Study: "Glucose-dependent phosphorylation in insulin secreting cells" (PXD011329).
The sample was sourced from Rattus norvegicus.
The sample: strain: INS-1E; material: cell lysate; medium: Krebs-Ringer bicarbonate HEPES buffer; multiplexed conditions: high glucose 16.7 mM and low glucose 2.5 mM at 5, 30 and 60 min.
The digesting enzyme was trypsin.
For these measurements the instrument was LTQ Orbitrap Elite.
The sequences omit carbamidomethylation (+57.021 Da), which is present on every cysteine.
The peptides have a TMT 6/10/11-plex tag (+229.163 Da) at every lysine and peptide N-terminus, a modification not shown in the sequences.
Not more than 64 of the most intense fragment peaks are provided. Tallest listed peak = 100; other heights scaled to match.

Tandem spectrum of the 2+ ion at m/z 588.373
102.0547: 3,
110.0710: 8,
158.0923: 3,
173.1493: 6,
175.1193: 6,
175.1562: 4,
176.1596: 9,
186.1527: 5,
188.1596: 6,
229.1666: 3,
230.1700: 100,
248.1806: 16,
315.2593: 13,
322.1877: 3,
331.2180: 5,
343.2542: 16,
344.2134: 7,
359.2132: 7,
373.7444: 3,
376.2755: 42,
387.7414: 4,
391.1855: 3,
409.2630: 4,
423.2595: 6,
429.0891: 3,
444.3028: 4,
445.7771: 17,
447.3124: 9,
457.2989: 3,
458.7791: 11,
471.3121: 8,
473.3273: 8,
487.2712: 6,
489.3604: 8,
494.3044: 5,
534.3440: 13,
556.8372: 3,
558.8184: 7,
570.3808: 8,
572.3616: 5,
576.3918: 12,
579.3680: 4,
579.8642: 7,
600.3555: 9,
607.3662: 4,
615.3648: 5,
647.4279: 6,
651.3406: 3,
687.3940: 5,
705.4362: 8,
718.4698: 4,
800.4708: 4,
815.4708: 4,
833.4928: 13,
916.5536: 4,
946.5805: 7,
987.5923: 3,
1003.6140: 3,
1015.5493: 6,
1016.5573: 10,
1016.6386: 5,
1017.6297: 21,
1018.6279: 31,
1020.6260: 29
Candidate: LDAASLK (99%)
Modifications: only the fixed ones; Bonds covered: 6 of 6; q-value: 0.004; Protein match: Pre-mRNA-splicing factor ATP-dependent RNA helicase DHX16 (Dhx16, A0A9K3Y7B8); Position in protein: 336-342; Measured neutral mass: 1174.731 Da
Interpreted peaks:
102.0547: 3 (?),
110.0710: 8 (?),
158.0923: 3 (?),
173.1493: 6 (?),
175.1193: 6 (?),
175.1562: 4 (?),
176.1596: 9 (?),
186.1527: 5 (?),
188.1596: 6 (?),
229.1666: 3 (?),
230.1700: 100 (whole tag),
248.1806: 16 (?),
315.2593: 13 (a1),
322.1877: 3 (?),
331.2180: 5 (?),
343.2542: 16 (b1),
344.2134: 7 (?),
359.2132: 7 (?),
373.7444: 3 (?),
376.2755: 42 (y1),
387.7414: 4 (?),
391.1855: 3 (?),
409.2630: 4 (?),
423.2595: 6 (?),
429.0891: 3 (?),
444.3028: 4 (?),
445.7771: 17 (?),
447.3124: 9 (?),
457.2989: 3 (?),
458.7791: 11 (?),
471.3121: 8 (?),
473.3273: 8 (?),
487.2712: 6 (?),
489.3604: 8 (y2),
494.3044: 5 (?),
534.3440: 13 (?),
556.8372: 3 (?),
558.8184: 7 (?),
570.3808: 8 (?),
572.3616: 5 (a4),
576.3918: 12 (y3),
579.3680: 4 (prec-H2O²⁺),
579.8642: 7 (prec-NH3²⁺),
600.3555: 9 (b4),
607.3662: 4 (?),
615.3648: 5 (?),
647.4279: 6 (y4),
651.3406: 3 (?),
687.3940: 5 (b5),
705.4362: 8 (?),
718.4698: 4 (y5),
800.4708: 4 (b6),
815.4708: 4 (?),
833.4928: 13 (y6),
916.5536: 4 (?),
946.5805: 7 (?),
987.5923: 3 (?),
1003.6140: 3 (?),
1015.5493: 6 (?),
1016.5573: 10 (?),
1016.6386: 5 (?),
1017.6297: 21 (?),
1018.6279: 31 (?),
1020.6260: 29 (?)